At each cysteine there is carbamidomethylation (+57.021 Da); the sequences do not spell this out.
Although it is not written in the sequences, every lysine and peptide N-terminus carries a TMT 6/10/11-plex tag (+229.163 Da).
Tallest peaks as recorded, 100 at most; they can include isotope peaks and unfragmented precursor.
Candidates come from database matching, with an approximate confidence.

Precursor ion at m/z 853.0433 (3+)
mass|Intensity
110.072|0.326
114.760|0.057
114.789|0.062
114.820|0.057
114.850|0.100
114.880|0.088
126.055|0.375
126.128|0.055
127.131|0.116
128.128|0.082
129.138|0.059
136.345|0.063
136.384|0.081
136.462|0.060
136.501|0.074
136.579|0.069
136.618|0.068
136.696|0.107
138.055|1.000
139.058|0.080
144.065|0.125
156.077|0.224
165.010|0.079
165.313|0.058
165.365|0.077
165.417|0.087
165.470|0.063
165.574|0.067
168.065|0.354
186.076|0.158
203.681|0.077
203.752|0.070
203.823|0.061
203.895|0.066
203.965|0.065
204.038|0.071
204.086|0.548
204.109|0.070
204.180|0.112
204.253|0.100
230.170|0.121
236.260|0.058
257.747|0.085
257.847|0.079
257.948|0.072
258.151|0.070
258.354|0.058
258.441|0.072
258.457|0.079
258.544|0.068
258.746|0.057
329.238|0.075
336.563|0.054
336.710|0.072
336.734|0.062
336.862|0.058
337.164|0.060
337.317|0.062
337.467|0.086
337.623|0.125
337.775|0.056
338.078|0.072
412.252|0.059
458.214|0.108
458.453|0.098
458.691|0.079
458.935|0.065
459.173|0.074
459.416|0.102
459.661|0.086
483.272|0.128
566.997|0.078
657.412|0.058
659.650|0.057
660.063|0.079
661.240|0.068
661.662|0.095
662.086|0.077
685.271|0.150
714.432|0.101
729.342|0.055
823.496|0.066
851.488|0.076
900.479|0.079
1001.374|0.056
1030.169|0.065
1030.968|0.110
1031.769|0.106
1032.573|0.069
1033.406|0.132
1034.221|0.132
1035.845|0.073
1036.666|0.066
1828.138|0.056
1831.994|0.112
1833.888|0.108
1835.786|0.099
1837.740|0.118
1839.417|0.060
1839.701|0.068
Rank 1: VQVTGHNM(+15.99)GCQVSDNPCGNTH
Confidence in the match: high
Formula: C98[13C]4H162N33[15N]O37S3 | Calculated monoisotopic mass: 2556.1107 Da | Explained intensity: 15% | Cleavages seen: 8 of 20 | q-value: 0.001 | Source protein: Beta-sarcoglycan (Sgcb, P82349) | Protein's organism: Mus musculus | Residues whose order the peaks leave open: Q2-T4, H6-N7, M8-Q11, S13-N15, P16-T20
Fragment assignments:
- 156.077: y1
- 685.271: y6
- 1001.374: y9
- 329.238: b1
- 657.412: b4
- 714.432: b5
- 483.272: b7++
- 729.342: b11++
- 110.072: imm H
- 230.170: whole tag
- 126.128: reporter
- 127.131: reporter
- 128.128: reporter
- 129.138: reporter

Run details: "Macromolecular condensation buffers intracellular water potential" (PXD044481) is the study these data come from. The specimen is from Mus musculus. Sample details: material: primary lung fibroblasts; tmt channels: control, hypoosmotic, hyperosmotic, low temperature, high temperature (duplicates) mixed in one run. Proteins were cut into peptides with trypsin. MS2 spectra: HCD, acquired on Q Exactive.